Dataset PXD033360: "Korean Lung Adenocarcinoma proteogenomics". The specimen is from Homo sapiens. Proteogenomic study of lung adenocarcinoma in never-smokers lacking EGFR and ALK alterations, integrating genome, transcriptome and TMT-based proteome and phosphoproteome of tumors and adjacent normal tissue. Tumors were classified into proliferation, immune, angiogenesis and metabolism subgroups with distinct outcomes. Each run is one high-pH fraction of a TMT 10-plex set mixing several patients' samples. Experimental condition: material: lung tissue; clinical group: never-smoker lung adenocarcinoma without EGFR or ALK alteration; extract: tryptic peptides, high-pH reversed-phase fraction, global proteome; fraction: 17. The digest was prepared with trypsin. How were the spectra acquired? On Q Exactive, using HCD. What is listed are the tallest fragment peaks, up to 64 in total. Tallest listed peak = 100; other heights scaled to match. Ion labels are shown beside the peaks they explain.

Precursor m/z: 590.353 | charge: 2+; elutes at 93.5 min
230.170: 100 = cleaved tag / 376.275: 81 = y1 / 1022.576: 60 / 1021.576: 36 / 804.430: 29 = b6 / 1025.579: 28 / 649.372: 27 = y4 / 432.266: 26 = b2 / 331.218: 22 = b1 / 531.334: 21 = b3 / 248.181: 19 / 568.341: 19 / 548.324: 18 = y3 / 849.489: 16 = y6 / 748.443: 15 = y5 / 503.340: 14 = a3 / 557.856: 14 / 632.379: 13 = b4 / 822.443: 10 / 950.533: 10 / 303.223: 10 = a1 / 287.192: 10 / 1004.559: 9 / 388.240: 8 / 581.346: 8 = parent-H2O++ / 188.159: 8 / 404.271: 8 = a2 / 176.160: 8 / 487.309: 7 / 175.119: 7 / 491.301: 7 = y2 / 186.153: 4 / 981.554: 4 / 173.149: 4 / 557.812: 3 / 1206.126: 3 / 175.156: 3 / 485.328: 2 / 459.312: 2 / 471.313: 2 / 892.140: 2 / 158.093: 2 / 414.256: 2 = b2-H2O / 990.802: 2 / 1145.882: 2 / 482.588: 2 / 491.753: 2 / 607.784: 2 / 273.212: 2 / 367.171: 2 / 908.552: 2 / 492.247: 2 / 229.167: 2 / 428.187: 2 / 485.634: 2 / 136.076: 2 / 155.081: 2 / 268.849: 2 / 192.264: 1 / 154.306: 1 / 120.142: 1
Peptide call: [TMT6plex]-TTVTGDK[TMT6plex] (99%)
Modifications: a TMT 6/10/11-plex tag on the N-terminus and a TMT 6/10/11-plex tag on K7
Chemical formula: C45[13C]8H92N10[15N]2O17
Calculated mass: 1178.6912 Da
Share of listed intensity explained: 57%
Bonds covered: 6 of 6
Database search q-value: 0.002
Species: Homo sapiens
Measured neutral mass: 1178.691 Da
Order not fixed by the main ion series: none